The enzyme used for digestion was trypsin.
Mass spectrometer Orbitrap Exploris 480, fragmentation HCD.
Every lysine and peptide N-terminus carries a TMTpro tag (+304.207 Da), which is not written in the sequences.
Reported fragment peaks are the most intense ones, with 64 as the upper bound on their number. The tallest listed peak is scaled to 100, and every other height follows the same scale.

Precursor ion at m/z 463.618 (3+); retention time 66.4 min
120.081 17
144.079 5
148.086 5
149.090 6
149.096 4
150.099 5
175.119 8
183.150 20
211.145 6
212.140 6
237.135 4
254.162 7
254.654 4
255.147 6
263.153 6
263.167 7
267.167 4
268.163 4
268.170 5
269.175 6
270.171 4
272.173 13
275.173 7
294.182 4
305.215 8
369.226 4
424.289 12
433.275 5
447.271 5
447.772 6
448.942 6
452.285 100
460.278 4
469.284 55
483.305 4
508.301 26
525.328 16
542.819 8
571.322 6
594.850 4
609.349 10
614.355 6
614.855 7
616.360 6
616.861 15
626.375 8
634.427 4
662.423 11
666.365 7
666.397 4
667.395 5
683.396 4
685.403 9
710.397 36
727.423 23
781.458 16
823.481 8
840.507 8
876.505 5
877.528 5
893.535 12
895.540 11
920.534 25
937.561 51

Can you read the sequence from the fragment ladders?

Precursor m/z 463.618, charge 3+, neutral mass 1387.832 Da.

The y ladder begins at 19.018 (water plus a proton) and is read from the C-terminus:
y1 175.119: +156.101 = R
y2 272.173: +97.054 = P
y4 525.328: +253.155 = a gap that may be P + R (this step gives no order)
y5 626.375: +101.047 = T
y6 727.423: +101.048 = T
y7 840.507: +113.084 = L/I
y8 937.561: +97.054 = P
Taking the last y ion from MH+ leaves 451.28 = F with the terminal +304.21

Reading the b ions from the N-terminus, with a proton (1.007) as the start:
b1 452.285: +451.278 = F with the terminal +304.21
b3 662.423: +210.138 = a gap that may be L/I + P (this step gives no order)

Combined: FPLTT{253.155}PR. These steps give only the mass of each gap. Leu and Ile weigh the same, so both are written L.

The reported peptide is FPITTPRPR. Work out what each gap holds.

253.155 Da is PR, whose residues add up to 253.154.
Total: 1387.826 Da calculated, 1387.832 Da from the precursor.

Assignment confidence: 99%
Fragment assignments: 175.12 is y(1) +R | 272.17 is y(2) +P | 525.33 is y(4) +PR | 263.17 is y(4)²⁺ | 626.38 is y(5) +T | 727.42 is y(6) +T | 840.51 is y(7) +I | 937.56 is y(8) +P | 469.28 is y(8)²⁺ | 452.29 is b(1) +F | 662.42 is b(3) +PI | 254.16 is y(2)-H2O | 255.15 is y(2)-NH3 | 508.30 is y(4)-NH3 | 254.65 is y(4)-NH3²⁺ | 609.35 is y(5)-NH3 | 710.40 is y(6)-NH3 | 823.48 is y(7)-NH3 | 920.53 is y(8)-NH3 | 460.28 is y(8)-H2O²⁺ | 424.29 is a(1) | 634.43 is a(3) | 183.15 is internal PI-CO | 211.15 is internal PI | 666.40 is internal PITTPR | 120.08 is imm. F | 305.22 is whole tag